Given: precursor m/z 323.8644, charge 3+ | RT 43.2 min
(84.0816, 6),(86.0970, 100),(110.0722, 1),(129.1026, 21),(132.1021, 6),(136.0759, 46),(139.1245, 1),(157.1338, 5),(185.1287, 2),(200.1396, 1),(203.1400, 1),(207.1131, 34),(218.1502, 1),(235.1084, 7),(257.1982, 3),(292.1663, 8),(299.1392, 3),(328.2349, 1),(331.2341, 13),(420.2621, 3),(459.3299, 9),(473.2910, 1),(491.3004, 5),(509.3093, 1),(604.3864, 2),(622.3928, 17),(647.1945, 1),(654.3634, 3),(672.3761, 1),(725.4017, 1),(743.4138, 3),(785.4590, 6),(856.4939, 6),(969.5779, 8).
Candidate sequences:
1) LAYYKKAL (99%)
PTMs: none
Elemental formula: C48H76N10O11
Error: +1.9 ppm
Cleavages seen: 7 of 7
Species: Homo sapiens
Neutral mass: 968.571 Da
Peak annotations:
imm. K-NH3 84.0816
imm. L/I 86.0970
y1 132.1021
imm. Y 136.0759
a2 157.1338
b2 185.1287
int KA 200.1396
y2 203.1400
int AY-CO 207.1131
int AY 235.1084
int KK 257.1982
int YK 292.1663
int KKA 328.2349
y3 331.2341
int YKK 420.2621
y4 459.3299
int YKKA 491.3004
y5 622.3928
y6 785.4590
y7 856.4939
prec 969.5779

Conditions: Sample from Homo sapiens. Sample conditions: extract: MHC class I immunoprecipitated peptides. Enzyme: none (no digestion step). Which instrument? orbitrap.